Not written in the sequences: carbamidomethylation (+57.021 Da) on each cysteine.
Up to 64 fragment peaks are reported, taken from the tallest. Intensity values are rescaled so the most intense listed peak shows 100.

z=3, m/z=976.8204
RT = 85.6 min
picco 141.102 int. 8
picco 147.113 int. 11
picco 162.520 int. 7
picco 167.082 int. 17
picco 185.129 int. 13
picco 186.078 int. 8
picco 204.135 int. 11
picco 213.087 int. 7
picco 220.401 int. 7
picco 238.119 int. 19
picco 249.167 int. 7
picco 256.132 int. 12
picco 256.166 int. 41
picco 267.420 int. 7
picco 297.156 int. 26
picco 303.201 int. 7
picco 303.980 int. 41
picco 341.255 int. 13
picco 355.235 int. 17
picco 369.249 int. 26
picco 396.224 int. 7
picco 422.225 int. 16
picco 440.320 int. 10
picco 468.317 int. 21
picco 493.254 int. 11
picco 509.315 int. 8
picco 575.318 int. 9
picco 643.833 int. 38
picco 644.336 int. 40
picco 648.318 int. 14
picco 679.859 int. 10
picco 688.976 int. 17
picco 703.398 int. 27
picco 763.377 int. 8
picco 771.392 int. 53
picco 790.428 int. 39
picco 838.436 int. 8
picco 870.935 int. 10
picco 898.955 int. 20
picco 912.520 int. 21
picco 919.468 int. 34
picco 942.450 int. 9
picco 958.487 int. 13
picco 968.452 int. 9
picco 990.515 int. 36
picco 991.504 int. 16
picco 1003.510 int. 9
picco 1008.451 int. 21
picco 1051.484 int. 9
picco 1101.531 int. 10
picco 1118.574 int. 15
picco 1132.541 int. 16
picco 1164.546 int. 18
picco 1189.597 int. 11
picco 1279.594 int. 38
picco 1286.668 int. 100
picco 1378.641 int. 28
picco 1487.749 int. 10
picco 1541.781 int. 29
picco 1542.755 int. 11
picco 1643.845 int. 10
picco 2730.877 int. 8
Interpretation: ALALVSADDFEGPTPSAPAQAESPLASTSK 0.99
Calculated monoisotopic mass: 2927.4400 Da | Mass error: -0.2 ppm | From protein: Biorientation of chromosomes in cell division 1 like 1 (BOD1L1, A0AAA9T5M5) | Location: 2175-2204 | Species: Bos taurus | Stretches of unproven order: A1-L2, S6-F10, G12-T14, P15-A17, P18-A19, P24-A26, S27-S29
Fragment ions:
y13: 1286.668
y16^2: 771.392
b3: 256.166
y13^2 isotope: 644.336
y8: 790.428
y13^2: 643.833
y10: 990.515
y9: 919.468
y16: 1541.781
y7: 703.398
b4: 369.249
PAQ internal: 297.156
b5: 468.317
y19^2: 898.955
y4: 422.225
b11: 1132.541
y11: 1118.574
b2: 185.129
a4: 341.255
y1: 147.113
y11-NH3: 1101.531
a5: 440.320
b10: 1003.510
b9-H2O: 838.436
Apparently also in the isolation window: VSQFLVDGVCTVANCVGK (2+, m/z 976.99): y2 204.135, y3 303.201, b5 575.318, y6 648.318, y11 1164.546, y13 1378.641

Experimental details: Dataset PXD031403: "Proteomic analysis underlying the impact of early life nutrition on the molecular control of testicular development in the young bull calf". Sample from Bos taurus. Enzyme: trypsin. The peptide ions were fragmented by HCD; the mass spectrometer was Q Exactive.